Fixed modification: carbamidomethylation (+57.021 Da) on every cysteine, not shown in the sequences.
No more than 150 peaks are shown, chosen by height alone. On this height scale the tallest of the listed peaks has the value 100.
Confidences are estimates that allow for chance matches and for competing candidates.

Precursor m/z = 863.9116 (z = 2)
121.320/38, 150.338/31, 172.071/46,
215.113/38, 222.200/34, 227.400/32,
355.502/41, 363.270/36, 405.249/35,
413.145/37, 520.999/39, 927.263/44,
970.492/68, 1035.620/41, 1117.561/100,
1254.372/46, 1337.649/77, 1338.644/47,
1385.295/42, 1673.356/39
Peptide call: GGGAFGYFEVTHDITR [0.90]
PTMs: none | Molecular formula: C78H111N21O24 | Calculated mass: 1725.8111 Da | Explained intensity: 37% | Cleavages seen: 4 of 15 | Taxon: Sparus aurata | Residues the ladder does not order: A4-F5, G6-Y7, E9-R16
Peak assignments: 970.49 is y8, 1117.56 is y9, 1337.65 is y11, 172.07 is b3, 1338.64 is y11 iso1

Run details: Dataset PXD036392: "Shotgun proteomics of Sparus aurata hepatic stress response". Sample from Sparus aurata. Experimental condition: material: liver; trial: net handling; time: 45 days. Peptides were produced with trypsin as the protease. Spectrometer: Q Exactive.